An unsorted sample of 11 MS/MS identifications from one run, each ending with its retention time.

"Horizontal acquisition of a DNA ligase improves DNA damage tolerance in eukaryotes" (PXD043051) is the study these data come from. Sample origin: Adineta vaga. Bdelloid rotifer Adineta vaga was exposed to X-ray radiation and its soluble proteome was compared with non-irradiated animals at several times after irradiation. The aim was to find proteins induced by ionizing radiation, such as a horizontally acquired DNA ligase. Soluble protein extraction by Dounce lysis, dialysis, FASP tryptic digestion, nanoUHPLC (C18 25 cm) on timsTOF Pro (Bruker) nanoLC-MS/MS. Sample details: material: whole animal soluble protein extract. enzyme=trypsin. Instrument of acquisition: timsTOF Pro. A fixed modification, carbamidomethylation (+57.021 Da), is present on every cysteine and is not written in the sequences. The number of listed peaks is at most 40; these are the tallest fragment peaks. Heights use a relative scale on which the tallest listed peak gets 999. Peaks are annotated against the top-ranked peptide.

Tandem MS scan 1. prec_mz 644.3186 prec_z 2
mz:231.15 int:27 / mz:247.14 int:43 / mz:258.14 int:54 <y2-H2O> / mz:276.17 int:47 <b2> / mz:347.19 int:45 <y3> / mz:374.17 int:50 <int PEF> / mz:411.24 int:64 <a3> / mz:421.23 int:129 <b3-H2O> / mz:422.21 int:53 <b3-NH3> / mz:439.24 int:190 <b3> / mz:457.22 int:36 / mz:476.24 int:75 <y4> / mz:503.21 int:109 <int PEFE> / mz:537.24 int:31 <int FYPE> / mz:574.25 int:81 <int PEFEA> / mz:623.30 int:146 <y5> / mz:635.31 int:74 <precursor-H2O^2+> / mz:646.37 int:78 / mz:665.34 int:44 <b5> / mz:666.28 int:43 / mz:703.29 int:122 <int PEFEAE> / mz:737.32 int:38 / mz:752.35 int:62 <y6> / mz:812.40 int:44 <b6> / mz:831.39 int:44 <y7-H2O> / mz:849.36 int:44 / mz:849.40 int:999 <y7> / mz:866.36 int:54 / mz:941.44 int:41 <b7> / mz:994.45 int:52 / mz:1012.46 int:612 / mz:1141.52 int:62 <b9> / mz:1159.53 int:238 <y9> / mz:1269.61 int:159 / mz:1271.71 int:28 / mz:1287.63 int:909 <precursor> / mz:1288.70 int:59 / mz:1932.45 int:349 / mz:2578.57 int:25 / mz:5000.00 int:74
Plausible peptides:
1. KFYPEFEAEK	0.99
RT (min): 32.4

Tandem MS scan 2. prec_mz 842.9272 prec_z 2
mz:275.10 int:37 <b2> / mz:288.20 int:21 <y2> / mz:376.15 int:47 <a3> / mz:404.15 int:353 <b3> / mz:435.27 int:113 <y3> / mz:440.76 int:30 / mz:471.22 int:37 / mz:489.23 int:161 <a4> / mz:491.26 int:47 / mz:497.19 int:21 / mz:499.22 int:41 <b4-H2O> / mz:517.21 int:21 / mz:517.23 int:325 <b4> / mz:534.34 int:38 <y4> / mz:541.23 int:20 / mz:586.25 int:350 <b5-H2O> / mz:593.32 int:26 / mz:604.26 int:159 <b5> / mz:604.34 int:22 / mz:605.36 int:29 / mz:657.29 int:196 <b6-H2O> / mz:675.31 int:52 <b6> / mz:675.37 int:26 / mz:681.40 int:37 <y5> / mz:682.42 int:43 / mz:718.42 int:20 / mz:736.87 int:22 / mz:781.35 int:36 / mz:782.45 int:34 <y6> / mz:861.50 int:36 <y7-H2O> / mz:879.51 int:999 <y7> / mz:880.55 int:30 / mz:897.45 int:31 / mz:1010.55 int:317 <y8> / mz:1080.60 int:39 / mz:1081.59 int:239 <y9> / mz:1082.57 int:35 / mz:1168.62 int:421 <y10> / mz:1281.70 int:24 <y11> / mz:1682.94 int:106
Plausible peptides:
1. (pyro)-QYEISAMPTFVFIR	0.99
RT (min): 97.3

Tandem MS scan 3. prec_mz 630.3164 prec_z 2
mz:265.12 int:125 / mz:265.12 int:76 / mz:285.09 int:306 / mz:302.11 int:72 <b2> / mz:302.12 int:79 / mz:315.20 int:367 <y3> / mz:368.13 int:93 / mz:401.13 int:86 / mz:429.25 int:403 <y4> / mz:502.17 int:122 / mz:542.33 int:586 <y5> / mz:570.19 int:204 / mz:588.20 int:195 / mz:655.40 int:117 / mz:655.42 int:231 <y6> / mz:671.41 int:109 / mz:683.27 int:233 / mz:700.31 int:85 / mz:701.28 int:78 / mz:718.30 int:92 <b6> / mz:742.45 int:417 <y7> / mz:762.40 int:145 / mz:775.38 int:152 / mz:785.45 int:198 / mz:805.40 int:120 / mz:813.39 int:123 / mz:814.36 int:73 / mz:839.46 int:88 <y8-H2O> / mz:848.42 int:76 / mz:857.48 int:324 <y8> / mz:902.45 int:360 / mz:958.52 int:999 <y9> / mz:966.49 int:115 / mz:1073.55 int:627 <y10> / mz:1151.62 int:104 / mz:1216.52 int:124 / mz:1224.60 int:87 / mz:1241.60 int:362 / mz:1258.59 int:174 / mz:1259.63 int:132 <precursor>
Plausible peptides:
1. WDTDSIINPAK	0.99
RT (min): 52.5

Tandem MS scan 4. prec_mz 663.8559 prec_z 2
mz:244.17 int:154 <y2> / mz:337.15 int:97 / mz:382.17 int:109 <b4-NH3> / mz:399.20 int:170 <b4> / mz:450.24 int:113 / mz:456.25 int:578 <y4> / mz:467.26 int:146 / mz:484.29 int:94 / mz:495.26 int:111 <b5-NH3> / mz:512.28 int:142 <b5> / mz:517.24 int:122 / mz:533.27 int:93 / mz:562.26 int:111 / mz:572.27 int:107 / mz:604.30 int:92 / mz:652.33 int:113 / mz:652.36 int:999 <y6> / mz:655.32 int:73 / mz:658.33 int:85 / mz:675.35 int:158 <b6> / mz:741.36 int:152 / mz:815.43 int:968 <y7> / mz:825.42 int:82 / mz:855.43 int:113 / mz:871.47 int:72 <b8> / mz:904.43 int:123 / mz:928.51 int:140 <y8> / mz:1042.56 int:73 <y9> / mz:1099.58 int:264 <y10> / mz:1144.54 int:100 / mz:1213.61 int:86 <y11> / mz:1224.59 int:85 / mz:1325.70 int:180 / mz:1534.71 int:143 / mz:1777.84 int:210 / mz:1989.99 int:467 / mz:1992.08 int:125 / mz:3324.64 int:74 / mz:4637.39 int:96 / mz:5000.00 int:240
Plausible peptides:
1. INGNIYPVPDPK	0.99
RT (min): 42.2

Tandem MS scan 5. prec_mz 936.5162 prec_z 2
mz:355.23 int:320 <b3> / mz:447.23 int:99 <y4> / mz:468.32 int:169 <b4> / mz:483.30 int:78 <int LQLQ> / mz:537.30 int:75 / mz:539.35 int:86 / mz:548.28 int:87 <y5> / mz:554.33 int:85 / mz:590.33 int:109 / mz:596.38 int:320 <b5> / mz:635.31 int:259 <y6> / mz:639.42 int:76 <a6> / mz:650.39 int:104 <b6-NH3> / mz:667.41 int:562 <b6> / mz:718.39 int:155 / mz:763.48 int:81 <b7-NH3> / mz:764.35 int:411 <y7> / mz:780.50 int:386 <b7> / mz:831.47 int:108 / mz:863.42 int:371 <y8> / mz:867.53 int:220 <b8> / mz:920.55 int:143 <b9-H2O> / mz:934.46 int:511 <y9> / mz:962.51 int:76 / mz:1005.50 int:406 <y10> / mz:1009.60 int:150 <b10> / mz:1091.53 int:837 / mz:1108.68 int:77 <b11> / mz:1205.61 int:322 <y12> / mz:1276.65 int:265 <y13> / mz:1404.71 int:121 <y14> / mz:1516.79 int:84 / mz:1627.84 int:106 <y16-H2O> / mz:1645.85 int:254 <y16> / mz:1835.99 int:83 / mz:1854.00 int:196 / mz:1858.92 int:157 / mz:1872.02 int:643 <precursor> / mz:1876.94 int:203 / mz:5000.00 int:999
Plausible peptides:
1. LLQLQALSAAVESTGQSR	0.99
RT (min): 73.5

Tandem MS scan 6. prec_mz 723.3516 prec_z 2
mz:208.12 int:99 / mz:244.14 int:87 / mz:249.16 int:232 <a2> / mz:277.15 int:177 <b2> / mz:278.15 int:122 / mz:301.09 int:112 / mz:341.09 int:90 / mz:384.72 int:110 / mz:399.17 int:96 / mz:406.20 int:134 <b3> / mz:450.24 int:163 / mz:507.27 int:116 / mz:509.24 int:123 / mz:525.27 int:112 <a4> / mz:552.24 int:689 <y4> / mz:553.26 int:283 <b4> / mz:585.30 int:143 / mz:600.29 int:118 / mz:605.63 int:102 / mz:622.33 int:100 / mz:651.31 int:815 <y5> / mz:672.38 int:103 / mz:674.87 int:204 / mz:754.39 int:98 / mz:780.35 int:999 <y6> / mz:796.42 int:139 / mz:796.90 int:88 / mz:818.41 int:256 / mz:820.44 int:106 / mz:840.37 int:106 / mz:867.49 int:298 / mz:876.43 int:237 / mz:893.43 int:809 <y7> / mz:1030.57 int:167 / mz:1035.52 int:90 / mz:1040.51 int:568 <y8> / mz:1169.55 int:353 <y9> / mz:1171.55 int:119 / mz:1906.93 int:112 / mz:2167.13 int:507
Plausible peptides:
1. LYEFLEVFDDR	0.99
RT (min): 86.8

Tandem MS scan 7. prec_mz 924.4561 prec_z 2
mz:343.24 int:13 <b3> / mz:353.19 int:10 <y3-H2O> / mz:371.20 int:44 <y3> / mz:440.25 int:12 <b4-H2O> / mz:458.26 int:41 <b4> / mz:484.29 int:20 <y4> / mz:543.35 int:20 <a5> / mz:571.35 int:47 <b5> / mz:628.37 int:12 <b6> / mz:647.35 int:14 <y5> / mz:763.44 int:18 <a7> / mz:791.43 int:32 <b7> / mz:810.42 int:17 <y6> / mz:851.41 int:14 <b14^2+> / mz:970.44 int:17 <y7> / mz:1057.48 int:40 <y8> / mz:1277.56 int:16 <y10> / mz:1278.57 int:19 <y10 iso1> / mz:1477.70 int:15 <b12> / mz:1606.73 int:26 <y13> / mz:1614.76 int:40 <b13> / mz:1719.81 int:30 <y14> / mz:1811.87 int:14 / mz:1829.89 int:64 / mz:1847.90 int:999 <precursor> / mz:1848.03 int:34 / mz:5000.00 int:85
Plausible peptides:
1. KITDLGYSCYYIHSK	0.99
RT (min): 41.2

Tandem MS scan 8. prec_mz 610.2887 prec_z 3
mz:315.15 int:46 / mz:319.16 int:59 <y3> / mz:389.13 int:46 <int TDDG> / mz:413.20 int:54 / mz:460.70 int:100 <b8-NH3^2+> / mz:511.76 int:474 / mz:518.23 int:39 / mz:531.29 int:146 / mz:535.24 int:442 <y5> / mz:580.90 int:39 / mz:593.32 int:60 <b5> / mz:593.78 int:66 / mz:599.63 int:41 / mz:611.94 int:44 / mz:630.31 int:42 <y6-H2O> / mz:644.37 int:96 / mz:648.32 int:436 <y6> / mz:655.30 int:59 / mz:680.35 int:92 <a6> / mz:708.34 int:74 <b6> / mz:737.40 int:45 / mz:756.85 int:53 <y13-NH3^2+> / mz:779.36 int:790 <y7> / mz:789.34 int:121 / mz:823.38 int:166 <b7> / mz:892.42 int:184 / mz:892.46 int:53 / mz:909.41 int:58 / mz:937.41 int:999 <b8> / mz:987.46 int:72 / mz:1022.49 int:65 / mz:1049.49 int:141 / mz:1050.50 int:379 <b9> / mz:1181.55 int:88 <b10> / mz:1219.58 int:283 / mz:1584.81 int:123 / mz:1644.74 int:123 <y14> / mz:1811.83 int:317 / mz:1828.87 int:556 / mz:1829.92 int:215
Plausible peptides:
1. LADRHDDNIMITDDGK	0.99
RT (min): 27.3

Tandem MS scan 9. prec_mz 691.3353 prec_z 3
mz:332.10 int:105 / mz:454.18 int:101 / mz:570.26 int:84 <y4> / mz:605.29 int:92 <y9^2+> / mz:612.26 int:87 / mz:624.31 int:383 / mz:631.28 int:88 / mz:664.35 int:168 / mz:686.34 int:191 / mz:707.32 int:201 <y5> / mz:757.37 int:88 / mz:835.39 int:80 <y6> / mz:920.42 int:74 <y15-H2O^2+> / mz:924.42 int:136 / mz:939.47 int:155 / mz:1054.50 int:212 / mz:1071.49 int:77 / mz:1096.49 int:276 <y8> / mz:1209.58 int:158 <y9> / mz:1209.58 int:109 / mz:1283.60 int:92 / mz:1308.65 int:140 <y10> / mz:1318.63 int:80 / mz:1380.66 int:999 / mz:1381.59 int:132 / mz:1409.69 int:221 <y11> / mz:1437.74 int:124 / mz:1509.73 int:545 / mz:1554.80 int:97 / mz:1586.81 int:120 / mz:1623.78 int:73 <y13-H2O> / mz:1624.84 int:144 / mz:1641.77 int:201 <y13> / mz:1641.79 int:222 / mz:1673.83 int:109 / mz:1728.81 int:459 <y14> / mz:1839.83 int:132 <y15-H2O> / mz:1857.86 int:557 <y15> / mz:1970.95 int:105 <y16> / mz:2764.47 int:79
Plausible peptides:
1. TLESMTTVINFQHEHER	0.99
RT (min): 47.1

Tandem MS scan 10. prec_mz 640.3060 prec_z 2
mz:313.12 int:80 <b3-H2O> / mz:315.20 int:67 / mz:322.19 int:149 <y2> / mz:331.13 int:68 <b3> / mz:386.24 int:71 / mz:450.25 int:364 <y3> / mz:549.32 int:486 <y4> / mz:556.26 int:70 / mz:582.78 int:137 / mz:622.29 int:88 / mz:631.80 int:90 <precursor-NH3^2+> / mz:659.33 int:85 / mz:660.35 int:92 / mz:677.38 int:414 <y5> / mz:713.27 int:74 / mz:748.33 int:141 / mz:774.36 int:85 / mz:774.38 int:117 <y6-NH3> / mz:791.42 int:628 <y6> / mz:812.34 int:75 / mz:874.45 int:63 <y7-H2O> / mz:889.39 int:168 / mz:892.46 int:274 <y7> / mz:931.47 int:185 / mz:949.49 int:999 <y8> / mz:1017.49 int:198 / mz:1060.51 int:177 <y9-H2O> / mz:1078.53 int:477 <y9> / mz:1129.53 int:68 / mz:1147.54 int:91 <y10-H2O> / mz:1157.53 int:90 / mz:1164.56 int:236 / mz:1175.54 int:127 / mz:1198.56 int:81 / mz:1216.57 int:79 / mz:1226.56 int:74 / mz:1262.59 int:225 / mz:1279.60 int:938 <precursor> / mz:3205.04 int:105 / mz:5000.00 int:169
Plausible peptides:
1. NSEGTNQVQFR	0.99
RT (min): 17.4

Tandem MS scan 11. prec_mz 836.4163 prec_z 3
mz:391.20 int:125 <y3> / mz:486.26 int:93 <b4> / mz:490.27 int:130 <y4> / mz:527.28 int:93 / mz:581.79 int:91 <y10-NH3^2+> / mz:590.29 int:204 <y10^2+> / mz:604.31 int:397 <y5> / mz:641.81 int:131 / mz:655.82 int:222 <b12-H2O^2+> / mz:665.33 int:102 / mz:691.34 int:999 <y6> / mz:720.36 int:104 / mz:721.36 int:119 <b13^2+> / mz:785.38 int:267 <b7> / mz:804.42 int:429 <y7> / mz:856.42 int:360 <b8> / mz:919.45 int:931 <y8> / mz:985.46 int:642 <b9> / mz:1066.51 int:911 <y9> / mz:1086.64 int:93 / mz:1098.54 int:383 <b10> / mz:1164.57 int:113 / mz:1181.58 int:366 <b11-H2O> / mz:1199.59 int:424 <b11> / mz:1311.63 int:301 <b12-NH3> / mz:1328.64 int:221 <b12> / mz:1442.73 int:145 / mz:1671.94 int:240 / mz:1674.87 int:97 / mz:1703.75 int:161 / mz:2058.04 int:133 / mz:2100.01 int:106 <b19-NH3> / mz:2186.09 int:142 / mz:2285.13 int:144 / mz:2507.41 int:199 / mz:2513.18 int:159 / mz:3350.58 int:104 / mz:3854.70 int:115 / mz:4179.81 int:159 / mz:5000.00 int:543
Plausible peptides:
1. KDELGNQAEITELFDLSNVTDR	0.99
RT (min): 83.6